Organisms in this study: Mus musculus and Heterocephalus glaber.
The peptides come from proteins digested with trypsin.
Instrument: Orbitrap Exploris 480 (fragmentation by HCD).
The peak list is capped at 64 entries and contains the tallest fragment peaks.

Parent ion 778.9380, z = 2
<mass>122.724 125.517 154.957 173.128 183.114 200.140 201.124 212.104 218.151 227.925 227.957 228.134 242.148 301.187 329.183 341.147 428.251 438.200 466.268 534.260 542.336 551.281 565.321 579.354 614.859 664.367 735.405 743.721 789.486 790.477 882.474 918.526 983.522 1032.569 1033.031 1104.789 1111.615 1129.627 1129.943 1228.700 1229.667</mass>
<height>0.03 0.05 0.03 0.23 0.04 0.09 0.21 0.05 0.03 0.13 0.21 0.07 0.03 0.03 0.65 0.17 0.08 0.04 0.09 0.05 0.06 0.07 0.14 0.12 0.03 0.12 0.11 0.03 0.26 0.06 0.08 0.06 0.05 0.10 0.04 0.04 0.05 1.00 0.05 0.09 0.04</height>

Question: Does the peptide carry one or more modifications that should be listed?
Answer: The answer is no.

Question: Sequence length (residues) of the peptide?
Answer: Peptide length = 14 residues.

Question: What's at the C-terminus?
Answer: Lysine, symbol K.

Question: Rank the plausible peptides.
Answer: SLQVPNEPILAFTK
Estimated confidence: 99%
Close rivals: n/a

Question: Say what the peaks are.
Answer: y4 at 466.268; y5 at 579.354; y7 at 789.486; y8 at 918.526; y9 at 1032.569; y10 at 1129.627; y10(2+) at 565.321; y11 at 1228.700; y11(2+) at 614.859; b2 at 201.124; b3 at 329.183; b4 at 428.251; y10-18 at 1111.615; b2-18 at 183.114; a2 at 173.128; a3 at 301.187; internal QV-28 at 200.140; internal PN at 212.104; internal QV at 228.134; internal PNE at 341.147; internal PNEP at 438.200; internal PILAF at 542.336; internal PNEPI at 551.281; internal PNEPIL at 664.367

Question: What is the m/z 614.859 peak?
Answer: m/z 614.859: y11(2+), the last 11 residues (VPNEPILAFTK), charge 2+.

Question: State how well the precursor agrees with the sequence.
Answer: Calculated m/z: 778.9378; error: +0.3 ppm.